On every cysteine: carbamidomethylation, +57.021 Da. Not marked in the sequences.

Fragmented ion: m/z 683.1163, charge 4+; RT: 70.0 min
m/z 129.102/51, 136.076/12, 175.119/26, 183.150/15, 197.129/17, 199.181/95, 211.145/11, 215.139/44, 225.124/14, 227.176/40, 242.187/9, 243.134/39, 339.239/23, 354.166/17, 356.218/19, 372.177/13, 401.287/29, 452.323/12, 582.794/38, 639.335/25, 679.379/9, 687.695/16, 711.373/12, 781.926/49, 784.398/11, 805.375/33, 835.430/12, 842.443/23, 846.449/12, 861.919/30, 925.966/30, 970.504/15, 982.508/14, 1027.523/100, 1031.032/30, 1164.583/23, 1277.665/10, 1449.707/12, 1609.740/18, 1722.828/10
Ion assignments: [(175.119, "y(1)+ +R"), (401.287, "y(3)+ +LL"), (679.379, "y(5)+ +YD"), (842.443, "y(6)+ +Y"), (970.504, "y(7)+ +Q"), (1027.523, "y(8)+ +G"), (1164.583, "y(9)+ +H"), (582.794, "y(9)++"), (1277.665, "y(10)+ +I"), (639.335, "y(10)++"), (1449.707, "y(12)+ +GD"), (1609.740, "y(13)+ +C"), (805.375, "y(13)++"), (1722.828, "y(14)+ +I"), (861.919, "y(14)++"), (925.966, "y(15)++ +K"), (982.508, "y(16)++ +L"), (1031.032, "y(17)++ +P"), (687.695, "y(17)+++"), (711.373, "y(18)+++ +A"), (227.176, "b(2)+ +LL"), (356.218, "b(3)+ +E"), (199.181, "a(2)+"), (183.150, "internal PL-CO"), (211.145, "internal PL"), (215.139, "internal LE-CO"), (225.124, "internal LE-H2O"), (242.187, "internal LK"), (243.134, "internal LE"), (339.239, "internal PLK"), (354.166, "internal ELE-H2O"), (372.177, "internal ELE"), (452.323, "internal PLKI"), (136.076, "immonium Y")]
Candidate peptides:
* LLELEAPLKICGDIHGQYYDLLR	99%
Elemental formula: C124H197N31O36S
Calculated monoisotopic mass: 2728.4258 Da
Error: +3.8 ppm

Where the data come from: Species: Homo sapiens. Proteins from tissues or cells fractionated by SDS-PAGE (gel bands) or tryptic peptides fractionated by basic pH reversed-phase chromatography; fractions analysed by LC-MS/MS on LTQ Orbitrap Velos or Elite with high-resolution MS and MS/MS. Sample details: clinical group: histologically normal; time: adult; material: natural killer cells; extract: basic reversed-phase peptide fractionation; method: basic reversed-phase fractionation, LTQ Orbitrap Elite; fraction: 28. Ions fragmented via HCD.